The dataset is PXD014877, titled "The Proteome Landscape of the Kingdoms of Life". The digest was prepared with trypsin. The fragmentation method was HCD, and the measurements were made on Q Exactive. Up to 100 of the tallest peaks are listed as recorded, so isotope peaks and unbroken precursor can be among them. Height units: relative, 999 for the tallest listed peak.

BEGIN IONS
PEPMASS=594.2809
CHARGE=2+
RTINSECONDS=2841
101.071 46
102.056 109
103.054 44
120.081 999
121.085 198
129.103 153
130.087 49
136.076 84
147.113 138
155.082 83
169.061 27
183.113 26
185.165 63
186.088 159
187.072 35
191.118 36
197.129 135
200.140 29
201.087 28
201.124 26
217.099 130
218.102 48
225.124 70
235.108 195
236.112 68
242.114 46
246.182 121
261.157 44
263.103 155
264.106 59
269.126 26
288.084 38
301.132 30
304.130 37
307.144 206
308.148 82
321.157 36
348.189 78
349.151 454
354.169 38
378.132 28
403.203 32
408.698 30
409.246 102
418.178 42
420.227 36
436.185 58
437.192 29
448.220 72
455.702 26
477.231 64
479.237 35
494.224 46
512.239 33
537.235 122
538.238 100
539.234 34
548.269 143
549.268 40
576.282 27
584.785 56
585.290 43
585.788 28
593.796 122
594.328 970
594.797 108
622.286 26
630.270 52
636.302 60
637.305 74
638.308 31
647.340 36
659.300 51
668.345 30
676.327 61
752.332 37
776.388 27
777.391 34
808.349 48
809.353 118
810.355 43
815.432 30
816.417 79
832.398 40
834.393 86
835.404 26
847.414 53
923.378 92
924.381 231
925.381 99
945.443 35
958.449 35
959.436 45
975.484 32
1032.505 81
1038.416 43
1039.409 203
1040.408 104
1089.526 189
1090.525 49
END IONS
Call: (-17.03)-QLEGTQAESNK (99%)
Modifications: cyclisation to pyroglutamate on the N-terminus; Elemental formula: C48H78N14O21; Theoretical neutral mass: 1186.5466 Da; Error: +0.5 ppm; Explained intensity: 16%; Bonds covered: 8 of 10; Observed mass: 1186.547 Da; Order not fixed by the main ion series: Q1-L2, G4-T5
Annotation: immonium Q = 101.071, immonium E = 102.056, y1-H2O = 129.103, y1-NH3 = 130.087, y1 = 147.113, a2 = 197.129, b2 = 225.124, y2 = 261.157, y3 = 348.189, b3 = 354.169, y8-H2O²⁺ = 408.698, y4 = 477.231, b5-H2O = 494.224, b5 = 512.239, y5 = 548.269, y5 13C = 549.268, b6-H2O = 622.286, y6-NH3 = 659.300, y6 = 676.327, y8 = 834.393, y8 13C = 835.404
Looks chimeric with: FDDGDVTEC(+57.02)K (2+, m/z 593.24): b2 = 263.103, y2 = 307.144, b3 = 378.132, y3 = 436.185, y4 = 537.235, y5 = 636.302, y7 = 808.349, y8 = 923.378